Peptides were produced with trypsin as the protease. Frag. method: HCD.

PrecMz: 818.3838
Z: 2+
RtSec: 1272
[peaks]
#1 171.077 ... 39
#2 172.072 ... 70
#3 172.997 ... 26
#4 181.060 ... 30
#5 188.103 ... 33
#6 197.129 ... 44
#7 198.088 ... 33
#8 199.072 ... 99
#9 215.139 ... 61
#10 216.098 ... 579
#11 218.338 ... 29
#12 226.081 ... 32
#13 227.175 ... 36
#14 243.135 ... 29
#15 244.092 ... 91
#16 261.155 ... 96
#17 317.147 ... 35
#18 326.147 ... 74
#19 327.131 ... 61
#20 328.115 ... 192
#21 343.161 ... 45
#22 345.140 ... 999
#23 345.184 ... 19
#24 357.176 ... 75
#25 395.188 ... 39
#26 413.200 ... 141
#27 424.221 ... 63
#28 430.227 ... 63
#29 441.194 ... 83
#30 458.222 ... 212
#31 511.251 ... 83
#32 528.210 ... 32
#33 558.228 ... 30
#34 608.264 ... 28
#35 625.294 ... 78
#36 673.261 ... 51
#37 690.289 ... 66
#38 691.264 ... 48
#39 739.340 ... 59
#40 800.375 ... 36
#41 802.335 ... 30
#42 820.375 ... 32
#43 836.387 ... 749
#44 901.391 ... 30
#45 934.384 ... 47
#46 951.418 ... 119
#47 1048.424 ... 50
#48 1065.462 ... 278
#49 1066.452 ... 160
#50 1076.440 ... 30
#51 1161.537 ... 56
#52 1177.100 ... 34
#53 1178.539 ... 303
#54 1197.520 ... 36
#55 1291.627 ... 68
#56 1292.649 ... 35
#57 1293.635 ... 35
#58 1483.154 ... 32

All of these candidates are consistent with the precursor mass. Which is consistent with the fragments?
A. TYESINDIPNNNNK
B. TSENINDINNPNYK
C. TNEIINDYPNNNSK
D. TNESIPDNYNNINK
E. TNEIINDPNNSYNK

E = TNEIINDPNNSYNK.

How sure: 0.99
Assigned peaks: a2 188.103 | b2-H2O 198.088 | b2-NH3 199.072 | int(EI-CO) 215.139 | b2 216.098 | int(NE-H2O) 226.081 | int(II) 227.175 | int(EI) 243.135 | int(NE) 244.092 | y2 261.155 | a3 317.147 | int(PNN) 326.147 | b3-H2O 327.131 | b3-NH3 328.115 | int(IND) 343.161 | b3 345.140 | int(NEI) 357.176 | y3 424.221 | a4 430.227 | b4-NH3 441.194 | b4 458.222 | y4 511.251 | y5-NH3 608.264 | y5 625.294 | y6 739.340 | b7 800.375 | y7 836.387 | y8-NH3 934.384 | y8 951.418 | y9-NH3 1048.424 | y9 1065.462 | y10 1178.539 | y11 1291.627